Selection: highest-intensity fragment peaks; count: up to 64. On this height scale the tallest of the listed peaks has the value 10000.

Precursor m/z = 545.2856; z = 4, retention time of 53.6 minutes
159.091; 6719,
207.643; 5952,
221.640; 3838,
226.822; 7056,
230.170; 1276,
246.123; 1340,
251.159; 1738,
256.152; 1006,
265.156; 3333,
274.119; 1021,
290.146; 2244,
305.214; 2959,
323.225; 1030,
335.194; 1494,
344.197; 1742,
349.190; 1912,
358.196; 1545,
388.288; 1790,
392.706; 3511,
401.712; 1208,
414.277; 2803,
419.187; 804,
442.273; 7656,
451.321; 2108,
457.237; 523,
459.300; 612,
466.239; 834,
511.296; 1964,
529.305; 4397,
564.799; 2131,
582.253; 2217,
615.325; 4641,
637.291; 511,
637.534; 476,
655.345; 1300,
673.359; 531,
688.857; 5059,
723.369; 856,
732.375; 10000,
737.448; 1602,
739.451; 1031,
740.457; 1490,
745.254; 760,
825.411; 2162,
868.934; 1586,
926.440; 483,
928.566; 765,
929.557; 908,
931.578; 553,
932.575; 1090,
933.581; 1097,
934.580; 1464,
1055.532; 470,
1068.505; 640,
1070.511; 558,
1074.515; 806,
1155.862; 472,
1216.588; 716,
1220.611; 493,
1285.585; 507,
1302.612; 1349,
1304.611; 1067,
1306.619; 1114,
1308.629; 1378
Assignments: {"y9++": 732.375, "b1": 442.273, "immonium W": 159.091, "y8++": 688.857, "y7++": 615.325, "b2": 529.305, "b1++": 221.640, "b4-H2O++": 392.706, "b2++": 265.156, "cleaved tag": 305.214, "a1": 414.277, "y2": 290.146, "y4": 582.253, "y10++": 825.411, "y6++": 564.799, "b2-H2O": 511.296, "b3-H2O++": 349.190, "y11++": 868.934, "b3++": 358.196, "int(SW-CO)": 246.123, "b4++": 401.712, "int(SW)": 274.119, "b2-H2O++": 256.152, "y9-H2O++": 723.369, "b5-H2O++": 466.239, "y3": 419.187}
Matches:
1. (tmtpro)-HSWSFTNK(tmtpro)YEDR: 0.99
Modifications: a TMTpro tag on the N-terminus and a TMTpro tag on K8 | Error: -0.8 ppm | Matched intensity: 61% | Bonds covered: 9 of 11 | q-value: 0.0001 | Source protein: Uncharacterized protein (Bd2726, Q6MJP4) | Neutral mass: 2177.113 Da

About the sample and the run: Sample origin: Bdellovibrio bacteriovorus HD100. The proteins had been digested by trypsin. Instrument | Orbitrap Fusion Lumos.